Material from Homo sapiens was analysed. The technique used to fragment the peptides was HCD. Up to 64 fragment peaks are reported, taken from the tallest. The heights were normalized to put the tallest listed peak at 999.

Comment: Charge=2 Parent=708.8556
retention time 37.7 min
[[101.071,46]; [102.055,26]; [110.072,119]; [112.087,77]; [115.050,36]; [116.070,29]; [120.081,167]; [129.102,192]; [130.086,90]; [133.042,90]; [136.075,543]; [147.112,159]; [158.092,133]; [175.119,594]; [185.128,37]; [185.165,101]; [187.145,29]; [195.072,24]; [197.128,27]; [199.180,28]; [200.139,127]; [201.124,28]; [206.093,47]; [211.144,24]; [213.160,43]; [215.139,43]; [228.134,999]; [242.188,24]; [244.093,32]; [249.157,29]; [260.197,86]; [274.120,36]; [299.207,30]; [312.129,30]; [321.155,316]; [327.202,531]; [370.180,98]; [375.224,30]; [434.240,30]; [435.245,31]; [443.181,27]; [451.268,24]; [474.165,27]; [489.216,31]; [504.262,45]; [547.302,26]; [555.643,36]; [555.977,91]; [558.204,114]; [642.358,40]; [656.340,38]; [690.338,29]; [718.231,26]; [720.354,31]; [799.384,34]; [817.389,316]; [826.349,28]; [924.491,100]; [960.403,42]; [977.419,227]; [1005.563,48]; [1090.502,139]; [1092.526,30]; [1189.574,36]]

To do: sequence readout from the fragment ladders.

The precursor is at m/z 708.8556, its charge is 2+, and its neutral mass is 1415.697 Da.

Stepping through the y ions from the C-terminus, beginning from water plus a proton (19.018):
y1 147.112: +128.094 = K
y2 260.197: +113.085 = L/I
y3 375.224: +115.027 = D
y4 504.262: +129.038 = E
y6 720.354: +216.092 = possibly D + T, or E + S
y7 817.389: +97.035 = P
y8 977.419: +160.030 = C(+57.02)
y9 1090.502: +113.083 = L/I
y10 1189.574: +99.072 = V
Intact peptide (MH+) less the final y ion: 227.13 = possibly A + R, or L/I + N, or Q + V

b series | from N-terminus | start H+ (1.007):
b? 115.050: +114.043 = perhaps N, or G + G
b? 228.134: +113.084 = L/I
b? 327.202: +99.068 = V

Result: {114.043}LVLC(+57.02)P{216.092}EDLK, incomplete where a mass is shown. Each L may be isoleucine.

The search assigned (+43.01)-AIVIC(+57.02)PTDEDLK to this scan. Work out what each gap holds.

114.043 Da is (+43.01)-A, whose residues add up to 114.043.
216.092 Da is TD, whose residues add up to 216.075.
The whole peptide comes to 1415.697 Da, against 1415.697 measured.

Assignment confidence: confident
Fragment assignments: 102.055 Imm-E | 115.050 b1 | 129.102 y1-H2O | 130.086 y1-NH3 | 133.042 Imm-C(cam) | 147.112 y1 | 185.165 int IV-CO | 200.139 a2 | 213.160 int IV | 228.134 b2 | 242.188 y2-H2O | 260.197 y2 | 274.120 int IC(+57.02) | 299.207 a3 | 327.202 b3 | 375.224 y3 | 474.165 int C(+57.02)PTD | 489.216 y8^2 | 504.262 y4 | 558.204 int PTDED | 720.354 y6 | 799.384 y7-H2O | 817.389 y7 | 960.403 y8-NH3 | 977.419 y8 | 1090.502 y9 | 1189.574 y10